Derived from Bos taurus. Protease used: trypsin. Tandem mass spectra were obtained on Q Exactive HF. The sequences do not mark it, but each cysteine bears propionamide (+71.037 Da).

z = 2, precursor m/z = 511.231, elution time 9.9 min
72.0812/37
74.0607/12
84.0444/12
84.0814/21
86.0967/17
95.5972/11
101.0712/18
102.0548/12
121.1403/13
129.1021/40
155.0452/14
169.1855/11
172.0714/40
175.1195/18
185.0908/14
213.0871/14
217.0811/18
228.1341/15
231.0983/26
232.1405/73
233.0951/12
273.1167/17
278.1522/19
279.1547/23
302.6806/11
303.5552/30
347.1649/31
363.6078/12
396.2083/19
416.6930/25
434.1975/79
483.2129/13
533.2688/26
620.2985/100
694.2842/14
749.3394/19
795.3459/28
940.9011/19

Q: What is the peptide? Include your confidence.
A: GNTESVSN(+0.98)GR
P(correct): 99%

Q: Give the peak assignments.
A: {"72.08": "imm V", "74.06": "imm T", "84.04": "imm E-H2O", "102.05": "imm E", "155.05": "b2-NH3", "172.07": "b2", "175.12": "y1", "213.09": "TE-H2O internal", "217.08": "ES internal", "231.10": "TE internal", "232.14": "y2", "273.12": "b3", "347.16": "y3", "416.69": "y8-H2O 2+", "434.20": "y4", "533.27": "y5", "620.30": "y6", "749.34": "y7"}

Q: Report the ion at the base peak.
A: m/z 620.2985: y6, the last 6 residues (SVSNGR), charge 1+.